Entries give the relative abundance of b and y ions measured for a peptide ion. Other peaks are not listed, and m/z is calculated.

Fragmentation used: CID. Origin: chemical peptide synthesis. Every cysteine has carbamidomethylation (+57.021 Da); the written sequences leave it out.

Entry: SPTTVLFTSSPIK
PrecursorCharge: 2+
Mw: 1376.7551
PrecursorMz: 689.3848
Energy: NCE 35
moz: [260.197, 286.140, 357.250, 387.187, 390.219, 444.282, 486.256, 496.295, 531.314, 546.819, 597.342, 599.340, 632.361, 645.869, 746.408, 779.430, 847.456, 892.514, 934.488, 991.582, 1021.520, 1092.630, 1118.573, 1193.678, 1231.657, 1290.730]
int: [1, 2, 12, 4, 1, 43, 16, 1, 16, 1, 4, 18, 30, 5, 8, 66, 6, 100, 14, 23, 5, 14, 1, 8, 3, 1]
ion: ["y2", "b3", "y3", "b4", "y7 2+", "y4", "b5", "y9 2+", "y5", "y10 2+", "y11 2+", "b6", "y6", "y12 2+", "b7", "y7", "b8", "y8", "b9", "y9", "b10", "y10", "b11", "y11", "b12", "y12"]

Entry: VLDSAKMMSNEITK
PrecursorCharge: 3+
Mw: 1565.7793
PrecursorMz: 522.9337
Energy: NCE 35
moz: [147.113, 181.126, 213.160, 248.160, 302.669, 307.679, 328.187, 346.185, 361.245, 373.199, 411.705, 415.219, 438.720, 477.225, 482.236, 486.256, 490.287, 539.257, 541.273, 576.791, 603.778, 604.330, 614.351, 620.307, 660.320, 677.821, 691.362, 710.844, 734.363, 745.391, 822.403, 876.432, 953.443, 963.464, 1077.507, 1081.538, 1152.575, 1206.549]
int: [1, 1, 6, 1, 1, 1, 1, 1, 1, 1, 1, 1, 1, 1, 1, 1, 1, 1, 1, 1, 1, 1, 1, 6, 1, 100, 2, 1, 11, 1, 1, 1, 1, 1, 1, 1, 1, 1]
ion: ["y1", "y3 2+", "b2", "y2", "y5 2+", "b6 2+", "b3", "y6 2+", "y3", "b7 2+", "y7 2+", "b4", "b8 2+", "y8 2+", "b9 2+", "b5", "y4", "b10 2+", "y9 2+", "y10 2+", "b11 2+", "y5", "b6", "y11 2+", "b12 2+", "y12 2+", "y6", "b13 2+", "y13 2+", "b7", "y7", "b8", "y8", "b9", "b10", "y9", "y10", "b11"]

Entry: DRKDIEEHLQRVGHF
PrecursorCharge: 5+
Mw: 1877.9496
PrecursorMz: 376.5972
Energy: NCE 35
moz: [134.082, 152.076, 166.086, 172.424, 180.587, 200.619, 210.119, 230.121, 248.470, 253.133, 272.135, 286.164, 296.147, 303.145, 308.172, 360.167, 372.201, 374.865, 379.196, 379.528, 400.230, 428.743, 443.717, 455.574, 459.235, 474.248, 493.916, 497.272, 507.271, 512.246, 515.257, 526.278, 536.615, 561.794, 615.336, 626.315, 628.341, 632.818, 682.857, 740.371, 743.395, 757.384, 760.402, 804.418, 856.479, 857.443, 886.427, 1023.485]
int: [1, 2, 84, 1, 2, 11, 2, 4, 2, 7, 13, 29, 4, 9, 11, 13, 1, 1, 12, 12, 73, 82, 16, 87, 14, 11, 32, 34, 11, 67, 26, 100, 9, 17, 6, 58, 5, 2, 1, 3, 5, 4, 1, 1, 2, 1, 1, 1]
ion: ["b3 3+", "y2 2+", "y1", "b4 3+", "y3 2+", "b3 2+", "b5 3+", "y4 2+", "y6 3+", "b6 3+", "b2", "y7 3+", "b7 3+", "y2", "y5 2+", "y3", "y6 2+", "y9 3+", "b6 2+", "b9 3+", "b3", "y7 2+", "b7 2+", "y11 3+", "y4", "b11 3+", "y12 3+", "y8 2+", "b12 3+", "b8 2+", "b4", "b13 3+", "y13 3+", "y9 2+", "y5", "y10 2+", "b5", "b10 2+", "y11 2+", "y12 2+", "y6", "b6", "b12 2+", "y13 2+", "y7", "b14 2+", "b7", "b8"]

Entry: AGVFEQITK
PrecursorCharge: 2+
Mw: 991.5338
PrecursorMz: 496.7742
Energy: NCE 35
moz: [147.113, 228.134, 245.155, 248.160, 309.676, 361.245, 375.203, 383.211, 432.745, 461.256, 489.303, 504.245, 618.346, 632.304, 745.388, 765.414, 846.436, 864.483, 921.504]
int: [4, 23, 2, 14, 1, 7, 14, 11, 44, 9, 15, 2, 45, 4, 14, 100, 18, 6, 3]
ion: ["y1", "b3", "y4 2+", "y2", "y5 2+", "y3", "b4", "y6 2+", "y7 2+", "y8 2+", "y4", "b5", "y5", "b6", "b7", "y6", "b8", "y7", "y8"]

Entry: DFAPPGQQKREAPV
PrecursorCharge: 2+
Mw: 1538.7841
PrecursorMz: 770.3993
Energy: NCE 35
moz: [215.139, 263.103, 286.176, 334.140, 414.240, 415.219, 431.193, 485.243, 506.780, 528.245, 555.307, 563.294, 571.320, 585.267, 603.833, 627.815, 639.352, 663.333, 699.415, 711.860, 712.886, 713.325, 827.473, 841.384, 955.532, 969.479, 1012.553, 1109.606, 1125.580, 1206.659, 1254.623, 1277.696, 1325.660]
int: [1, 2, 1, 1, 1, 1, 1, 1, 1, 1, 5, 1, 3, 1, 100, 2, 12, 7, 1, 2, 24, 24, 2, 1, 1, 1, 2, 7, 1, 6, 1, 1, 4]
ion: ["y2", "b2", "y3", "b3", "y7 2+", "y4", "b4", "b9 2+", "y9 2+", "b5", "y10 2+", "b10 2+", "y5", "b6", "y11 2+", "b11 2+", "y12 2+", "b12 2+", "y6", "b13 2+", "y13 2+", "b7", "y7", "b8", "y8", "b9", "y9", "y10", "b10", "y11", "b11", "y12", "b12"]

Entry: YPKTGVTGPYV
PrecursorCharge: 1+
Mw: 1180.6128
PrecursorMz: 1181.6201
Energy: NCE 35
moz: [378.202, 389.218, 435.224, 490.266, 536.271, 547.287, 635.340, 646.356, 692.361, 747.404, 793.409, 804.425, 901.478, 921.504, 1018.557, 1064.541]
int: [4, 3, 4, 4, 7, 2, 1, 41, 3, 45, 18, 45, 4, 100, 16, 49]
ion: ["y3", "b3", "y4", "b4", "y5", "b5", "y6", "b6", "y7", "b7", "y8", "b8", "b9", "y9", "y10", "b10"]

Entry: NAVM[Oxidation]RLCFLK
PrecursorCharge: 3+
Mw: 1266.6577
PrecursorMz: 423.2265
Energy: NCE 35
moz: [147.113, 186.087, 204.136, 260.197, 284.152, 285.156, 294.650, 351.192, 407.265, 418.744, 431.207, 432.191, 492.262, 504.741, 541.796, 561.283, 567.296, 577.315, 588.292, 680.380, 701.376, 836.481, 861.407, 1008.475]
int: [1, 9, 1, 1, 1, 5, 1, 1, 2, 1, 1, 1, 31, 7, 100, 1, 3, 14, 1, 1, 1, 1, 1, 1]
ion: ["y1", "b2", "y3 2+", "y2", "y4 2+", "b3", "b5 2+", "b6 2+", "y3", "y6 2+", "b7 2+", "b4", "y7 2+", "b8 2+", "y8 2+", "b9 2+", "y4", "y9 2+", "b5", "y5", "b6", "y6", "b7", "b8"]